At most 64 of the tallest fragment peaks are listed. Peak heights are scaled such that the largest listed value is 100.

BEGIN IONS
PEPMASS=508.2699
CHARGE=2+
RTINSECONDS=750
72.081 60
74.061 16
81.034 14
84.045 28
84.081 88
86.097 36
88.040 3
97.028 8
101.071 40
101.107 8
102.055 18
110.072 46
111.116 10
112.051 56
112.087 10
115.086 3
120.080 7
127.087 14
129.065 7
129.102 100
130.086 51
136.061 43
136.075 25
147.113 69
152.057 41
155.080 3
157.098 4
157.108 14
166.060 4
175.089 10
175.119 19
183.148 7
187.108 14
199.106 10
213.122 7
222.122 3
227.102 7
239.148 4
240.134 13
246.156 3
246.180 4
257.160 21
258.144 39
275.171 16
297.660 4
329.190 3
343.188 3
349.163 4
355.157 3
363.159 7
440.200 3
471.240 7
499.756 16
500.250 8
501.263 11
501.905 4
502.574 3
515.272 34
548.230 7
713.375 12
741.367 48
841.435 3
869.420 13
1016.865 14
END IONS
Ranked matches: {"RWATPEQK": 0.95}
Chemical formula: C45H70N14O13; Calculated monoisotopic mass: 1014.5247 Da; Precursor mass error: +0.6 ppm; Matched intensity: 50%; From protein: Isovaleryl-CoA dehydrogenase, mitochondrial (CCNA_02254, A0A0H3C9D3); Species: Caulobacter vibrioides
Assigned peaks:
147.11 y1
275.17 y2
501.26 y4
343.19 b2
515.27 b4
741.37 b6
869.42 b7
129.10 y1-H2O
130.09 y1-NH3
257.16 y2-H2O
297.66 b5-H2O 2+
713.38 a6
841.44 a7
499.76 precursor-NH3 2+
74.06 imm(T)
84.05 imm(E-H2O)
84.08 imm(K-NH3)
101.07 imm(Q)
101.11 imm(K)
102.06 imm(E)
112.09 imm(R-NH3)

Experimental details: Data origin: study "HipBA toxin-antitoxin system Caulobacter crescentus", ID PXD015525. Source organism: Caulobacter vibrioides NA1000. Sample details: strain: NA1000; material: cells; genotype: wild type; time: exponential phase; medium: PYE; extract: SCX fraction, IMAC phosphopeptide enrichment. Protein cleavage by trypsin. MS2 spectra: HCD, acquired on Q Exactive.